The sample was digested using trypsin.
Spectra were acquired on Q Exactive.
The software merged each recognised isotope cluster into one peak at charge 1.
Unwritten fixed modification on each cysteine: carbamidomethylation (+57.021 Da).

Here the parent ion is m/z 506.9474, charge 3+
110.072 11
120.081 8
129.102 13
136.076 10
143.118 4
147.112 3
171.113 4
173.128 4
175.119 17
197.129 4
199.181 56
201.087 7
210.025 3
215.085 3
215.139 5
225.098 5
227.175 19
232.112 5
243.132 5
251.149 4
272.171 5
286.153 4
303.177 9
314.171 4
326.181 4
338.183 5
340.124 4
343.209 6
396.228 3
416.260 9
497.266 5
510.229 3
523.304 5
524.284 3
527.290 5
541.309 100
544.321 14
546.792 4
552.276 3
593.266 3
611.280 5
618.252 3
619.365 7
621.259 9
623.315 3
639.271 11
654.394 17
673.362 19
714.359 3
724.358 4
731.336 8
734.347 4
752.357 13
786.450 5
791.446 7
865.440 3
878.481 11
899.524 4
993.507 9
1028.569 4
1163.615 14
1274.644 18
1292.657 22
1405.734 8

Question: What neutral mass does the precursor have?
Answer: It comes to 1517.820 Da, via (m/z − 1.00728) × 3.

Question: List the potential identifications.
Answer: LLEAVDSHIPTPAR [0.99]

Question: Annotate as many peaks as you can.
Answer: y5 = 541.309 | a2 = 199.181 | y12 = 1292.657 | b2 = 227.175 | y12-H2O = 1274.644 | y6 = 654.394 | y1 = 175.119 | y11 = 1163.615 | y8 = 878.481 | H immonium = 110.072 | y9 = 993.507 | y13 = 1405.734 | y7 = 791.446 | int EA = 201.087 | y3 = 343.209 | int SH = 225.098 | int LE-CO = 215.139 | int SHI = 338.183 | int LE = 243.132 | y5-H2O = 523.304 | int AV-CO = 143.118 | int DSH = 340.124 | int AV = 171.113 | int HI = 251.149 | y10++ = 546.792 | y3-NH3 = 326.181 | int LEA = 314.171 | y7++ = 396.228 | b8 = 865.440 | y5-NH3 = 524.284

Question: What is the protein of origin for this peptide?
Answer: Elongation factor Tu (NEMVEDRAFT_v1g229673, A7S8T2), residues 202 to 215.

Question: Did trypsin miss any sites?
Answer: None present.